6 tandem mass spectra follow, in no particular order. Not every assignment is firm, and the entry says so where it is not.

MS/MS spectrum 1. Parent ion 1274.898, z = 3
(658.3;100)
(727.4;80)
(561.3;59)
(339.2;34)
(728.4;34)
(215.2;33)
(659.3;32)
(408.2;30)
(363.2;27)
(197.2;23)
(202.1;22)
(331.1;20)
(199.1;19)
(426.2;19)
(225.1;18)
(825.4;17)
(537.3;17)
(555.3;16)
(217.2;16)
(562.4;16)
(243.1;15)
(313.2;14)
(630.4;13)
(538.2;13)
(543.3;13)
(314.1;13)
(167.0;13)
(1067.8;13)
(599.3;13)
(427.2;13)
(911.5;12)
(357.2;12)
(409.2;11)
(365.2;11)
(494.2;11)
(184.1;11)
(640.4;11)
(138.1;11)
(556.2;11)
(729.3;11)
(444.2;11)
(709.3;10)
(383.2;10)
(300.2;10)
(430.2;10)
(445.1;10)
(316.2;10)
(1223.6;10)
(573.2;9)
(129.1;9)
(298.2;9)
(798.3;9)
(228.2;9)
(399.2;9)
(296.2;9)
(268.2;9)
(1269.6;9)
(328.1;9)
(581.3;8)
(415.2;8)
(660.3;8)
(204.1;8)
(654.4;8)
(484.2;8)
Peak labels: no assignments
Putative IDs: none found

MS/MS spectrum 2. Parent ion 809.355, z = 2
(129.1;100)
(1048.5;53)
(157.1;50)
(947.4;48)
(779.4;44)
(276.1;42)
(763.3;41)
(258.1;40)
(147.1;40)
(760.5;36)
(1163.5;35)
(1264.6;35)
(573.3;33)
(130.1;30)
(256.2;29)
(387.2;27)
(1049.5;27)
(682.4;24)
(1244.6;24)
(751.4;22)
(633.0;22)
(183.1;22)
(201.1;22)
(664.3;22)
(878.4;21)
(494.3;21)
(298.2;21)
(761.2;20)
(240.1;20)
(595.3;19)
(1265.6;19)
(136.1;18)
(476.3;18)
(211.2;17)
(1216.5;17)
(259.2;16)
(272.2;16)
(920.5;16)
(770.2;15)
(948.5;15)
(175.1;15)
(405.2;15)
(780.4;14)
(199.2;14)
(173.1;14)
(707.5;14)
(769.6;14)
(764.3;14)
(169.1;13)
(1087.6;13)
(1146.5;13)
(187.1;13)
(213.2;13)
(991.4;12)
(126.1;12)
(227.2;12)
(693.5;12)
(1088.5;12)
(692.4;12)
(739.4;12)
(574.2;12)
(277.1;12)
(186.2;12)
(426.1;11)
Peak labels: y1 = 175.1 | y2 = 276.1 | y9 = 1146.5 | b5 = 573.3 | y1-H2O = 157.1 | y8-H3PO4 = 947.4 | y9-H3PO4 = 1048.5 | y10-H3PO4 = 1163.5 | y12-H3PO4²⁺ = 682.4 | b11-H3PO4 = 1244.6 | a1 = 129.1 | a2 = 258.1 | parent-H3PO4²⁺ = 760.5 | b5 iso1 = 574.2 | y8-H3PO4 iso1 = 948.5 | y9-H3PO4 iso1 = 1049.5
Putative IDs: {"READTRSS[Phospho]PFDTR": "60%", "READTRS[Phospho]SPFDTR": "30%", "READT[Phospho]RSSPFDTR": "10%"}
The site of the modification is ambiguous.

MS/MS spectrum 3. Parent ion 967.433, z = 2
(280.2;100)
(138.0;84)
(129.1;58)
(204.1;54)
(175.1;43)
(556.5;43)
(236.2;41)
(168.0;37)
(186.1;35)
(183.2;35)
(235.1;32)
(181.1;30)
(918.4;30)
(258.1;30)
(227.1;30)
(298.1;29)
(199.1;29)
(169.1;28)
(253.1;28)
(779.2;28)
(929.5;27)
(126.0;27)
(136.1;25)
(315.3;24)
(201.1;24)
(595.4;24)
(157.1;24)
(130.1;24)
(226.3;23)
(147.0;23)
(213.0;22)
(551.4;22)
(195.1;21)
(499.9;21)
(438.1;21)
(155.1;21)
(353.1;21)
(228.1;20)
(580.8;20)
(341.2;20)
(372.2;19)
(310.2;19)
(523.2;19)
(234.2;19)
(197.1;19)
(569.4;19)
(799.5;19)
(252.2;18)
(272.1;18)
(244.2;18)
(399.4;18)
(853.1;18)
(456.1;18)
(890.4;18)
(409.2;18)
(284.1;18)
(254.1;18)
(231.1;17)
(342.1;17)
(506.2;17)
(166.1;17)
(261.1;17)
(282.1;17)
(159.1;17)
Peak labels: no assignments
Putative IDs: no reliable match

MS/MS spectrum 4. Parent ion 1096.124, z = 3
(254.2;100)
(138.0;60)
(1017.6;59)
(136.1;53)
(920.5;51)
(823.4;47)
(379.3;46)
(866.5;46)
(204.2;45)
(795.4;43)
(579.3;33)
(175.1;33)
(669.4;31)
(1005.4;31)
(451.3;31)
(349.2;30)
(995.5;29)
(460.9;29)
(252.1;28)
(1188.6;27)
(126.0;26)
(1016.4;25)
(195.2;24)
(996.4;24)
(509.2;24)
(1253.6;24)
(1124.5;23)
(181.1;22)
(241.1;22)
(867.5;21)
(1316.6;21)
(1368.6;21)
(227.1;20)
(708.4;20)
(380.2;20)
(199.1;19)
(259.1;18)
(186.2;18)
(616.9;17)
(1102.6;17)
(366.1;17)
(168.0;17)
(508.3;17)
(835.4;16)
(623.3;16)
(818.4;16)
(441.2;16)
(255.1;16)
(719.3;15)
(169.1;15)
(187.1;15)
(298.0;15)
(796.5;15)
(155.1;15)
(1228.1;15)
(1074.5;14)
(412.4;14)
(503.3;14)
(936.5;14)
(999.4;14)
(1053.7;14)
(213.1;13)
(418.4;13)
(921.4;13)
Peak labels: y1 = 175.1 | y3 = 379.3 | y4 = 508.3 | y5 = 579.3 | y6 = 708.4 | y7 = 795.4 | y8 = 866.5 | y9 = 995.5 | y10 = 1124.5 | y11 = 1253.6 | y12 = 1368.6 | b2 = 254.2 | b12²⁺ = 616.9 | b19²⁺ = 1017.6 | b5-H3PO4 = 451.3 | b9-H3PO4 = 835.4 | b9-H3PO4²⁺ = 418.4 | b10-H3PO4 = 936.5 | b10-H2O = 1016.4 | a7 = 719.3 | y7 iso1 = 796.5 | y8 iso1 = 867.5 | y9 iso1 = 996.4
Putative IDs: {"RPGAS[Phospho]PTGETPTIEEGEEDEEEASEAEGFR": "85%", "RPGASPT[Phospho]GETPTIEEGEEDEEEASEAEGFR": "5%", "RPGASPTGET[Phospho]PTIEEGEEDEEEASEAEGFR": "5%"}
The site of the modification is ambiguous.

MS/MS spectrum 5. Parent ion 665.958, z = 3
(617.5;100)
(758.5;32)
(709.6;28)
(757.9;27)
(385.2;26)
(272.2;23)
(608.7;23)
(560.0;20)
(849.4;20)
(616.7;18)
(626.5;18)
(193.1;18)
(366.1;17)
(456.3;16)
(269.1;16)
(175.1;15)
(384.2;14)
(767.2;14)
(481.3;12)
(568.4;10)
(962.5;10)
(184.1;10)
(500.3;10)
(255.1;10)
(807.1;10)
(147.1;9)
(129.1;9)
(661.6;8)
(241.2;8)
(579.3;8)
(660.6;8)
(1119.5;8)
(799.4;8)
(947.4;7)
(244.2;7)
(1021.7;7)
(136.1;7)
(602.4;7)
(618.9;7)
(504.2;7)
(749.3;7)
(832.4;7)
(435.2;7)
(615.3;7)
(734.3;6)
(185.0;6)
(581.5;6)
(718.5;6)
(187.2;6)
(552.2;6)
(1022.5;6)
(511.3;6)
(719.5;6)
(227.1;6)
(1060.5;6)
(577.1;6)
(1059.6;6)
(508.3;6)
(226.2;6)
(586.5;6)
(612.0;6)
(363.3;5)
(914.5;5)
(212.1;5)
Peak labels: y1 = 175.1 | y2 = 272.2 | y4 = 456.3 | y11²⁺ = 661.6 | y13²⁺ = 758.5 | y14²⁺ = 807.1 | b2 = 269.1 | b3 = 384.2 | b4 = 481.3 | y2-NH3 = 255.1 | y9-H2O²⁺ = 568.4 | y13-H2O²⁺ = 749.3 | y14-H3PO4²⁺ = 757.9 | b3-H2O = 366.1 | a2 or b4²⁺ = 241.2 | y9³⁺ or y10-H3PO4³⁺ = 385.2 | y13-H3PO4²⁺ or y12²⁺ = 709.6
Putative IDs: {"HMDPPPAPMQDRS[Phospho]PSPR": "90%", "HMDPPPAPMQDRSPS[Phospho]PR": "10%"}
The site of the modification is ambiguous.

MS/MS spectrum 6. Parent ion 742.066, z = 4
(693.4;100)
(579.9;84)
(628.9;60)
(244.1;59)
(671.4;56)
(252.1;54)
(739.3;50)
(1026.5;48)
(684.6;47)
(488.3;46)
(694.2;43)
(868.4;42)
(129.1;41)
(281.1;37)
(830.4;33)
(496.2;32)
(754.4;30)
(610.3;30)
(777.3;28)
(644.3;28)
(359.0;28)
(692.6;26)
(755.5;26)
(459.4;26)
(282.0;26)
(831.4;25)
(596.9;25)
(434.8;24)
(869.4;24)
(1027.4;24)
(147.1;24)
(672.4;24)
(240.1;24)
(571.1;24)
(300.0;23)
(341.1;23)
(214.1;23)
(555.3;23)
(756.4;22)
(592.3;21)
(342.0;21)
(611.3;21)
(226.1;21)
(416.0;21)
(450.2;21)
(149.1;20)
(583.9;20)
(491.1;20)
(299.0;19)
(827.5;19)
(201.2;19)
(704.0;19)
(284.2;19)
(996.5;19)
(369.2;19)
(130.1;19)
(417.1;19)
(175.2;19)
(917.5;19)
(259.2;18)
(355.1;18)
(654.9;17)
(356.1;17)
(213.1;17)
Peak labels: y1 = 147.1 | y4 = 491.1 | y5 = 592.3 | y6 = 693.4 | y7 = 830.4 | y9 = 1026.5 | y11²⁺ = 654.9 | b2 = 252.1 | b3²⁺ = 175.2 | b4 = 496.2 | b5 = 610.3 | b6 = 739.3 | b7 = 868.4 | b7²⁺ = 434.8 | b8 = 996.5 | y1-H2O = 129.1 | y2-NH3 = 259.2 | y10-H3PO4²⁺ = 555.3 | y6 iso1 = 694.2 | b7 iso1 = 869.4 | y9 iso1 = 1027.4
Putative IDs: {"HNPFNEEQAETASSDTT[Phospho]PVHTTSQEK": "75%", "HNPFNEEQAET[Phospho]ASSDTTPVHTTSQEK": "5%", "HNPFNEEQAETASS[Phospho]DTTPVHTTSQEK": "5%", "HNPFNEEQAETAS[Phospho]SDTTPVHTTSQEK": "5%"}
The site of the modification is ambiguous.

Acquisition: Species of origin: Mus musculus. Measurements were performed with Orbitrap Fusion Lumos as the instrument. Expect fragment mass errors of up to 0.5 m/z.